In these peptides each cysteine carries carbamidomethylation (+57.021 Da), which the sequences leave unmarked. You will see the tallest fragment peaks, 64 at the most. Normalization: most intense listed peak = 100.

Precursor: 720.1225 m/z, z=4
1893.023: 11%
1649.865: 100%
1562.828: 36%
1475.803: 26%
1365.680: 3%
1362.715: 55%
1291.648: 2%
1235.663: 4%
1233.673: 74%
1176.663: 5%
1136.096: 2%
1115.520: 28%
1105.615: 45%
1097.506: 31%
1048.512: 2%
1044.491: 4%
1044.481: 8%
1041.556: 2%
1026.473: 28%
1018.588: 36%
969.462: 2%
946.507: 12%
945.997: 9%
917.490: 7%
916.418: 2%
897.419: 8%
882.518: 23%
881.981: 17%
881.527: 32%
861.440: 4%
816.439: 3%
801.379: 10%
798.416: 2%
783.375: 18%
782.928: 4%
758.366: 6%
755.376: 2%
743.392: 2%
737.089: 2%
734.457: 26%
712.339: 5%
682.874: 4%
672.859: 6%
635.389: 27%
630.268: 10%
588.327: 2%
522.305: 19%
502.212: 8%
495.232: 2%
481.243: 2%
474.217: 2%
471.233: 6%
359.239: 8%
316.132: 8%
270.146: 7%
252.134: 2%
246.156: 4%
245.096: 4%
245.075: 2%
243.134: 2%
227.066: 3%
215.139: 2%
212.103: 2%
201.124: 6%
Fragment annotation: internal-IS = 201.124, internal-LE-CO = 215.139, b2-H2O = 227.066, internal-LE = 243.134, b2 = 245.075, internal-PM(ox) = 245.096, y2 = 246.156, internal-PM(ox)A = 316.132, y3 = 359.239, internal-SHFV = 471.233, internal-PM(ox)AW = 502.212, y4 = 522.305, y16^3 = 588.327, internal-PM(ox)AWGA = 630.268, y5 = 635.389, y12-H2O^2 = 672.859, b6-H2O = 712.339, y6 = 734.457, b14^2 = 758.366, b7-H2O = 783.375, b7 = 801.379, y15-H2O^2 = 816.439, y7 = 881.527, y16^2 = 881.981, y17^2 = 917.490, y18^2 = 945.997, y18^2 M+1 = 946.507, b8-H2O = 969.462, y8 = 1018.588, b9-H2O = 1026.473, b9 = 1044.481, b10-H2O = 1097.506, y9 = 1105.615, b10 = 1115.520, y10 = 1176.663, y11 = 1233.673, y12 = 1362.715, y13 = 1475.803, y14 = 1562.828, y15 = 1649.865
Peptide matches: {"EDLKPM(ox)AWGAISSLEGASHFVIYLAR": 0.50, "EDLKPM(ox)AWGALSSLEGASHFVIYLAR": 0.50}
Measured neutral mass: 2876.461 Da

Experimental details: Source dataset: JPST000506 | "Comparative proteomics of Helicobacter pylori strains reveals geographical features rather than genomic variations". Experimental condition: organism: Helicobacter pylori. Proteins were proteolysed with trypsin.